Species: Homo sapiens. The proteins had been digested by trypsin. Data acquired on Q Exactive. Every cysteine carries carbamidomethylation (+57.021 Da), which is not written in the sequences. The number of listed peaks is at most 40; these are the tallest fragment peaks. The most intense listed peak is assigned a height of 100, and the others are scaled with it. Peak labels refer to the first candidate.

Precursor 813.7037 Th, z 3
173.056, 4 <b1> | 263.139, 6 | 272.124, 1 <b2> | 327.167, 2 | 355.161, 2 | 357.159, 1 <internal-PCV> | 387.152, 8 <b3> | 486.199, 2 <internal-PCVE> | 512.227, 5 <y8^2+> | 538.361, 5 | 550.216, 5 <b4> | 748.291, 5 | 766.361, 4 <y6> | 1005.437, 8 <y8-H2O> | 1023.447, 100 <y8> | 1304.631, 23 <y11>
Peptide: [Carbamyl]-EVDYLETQNPALPCVEFDEK (40%) / something else (60%)
Precursor neutral mass: 2438.089 Da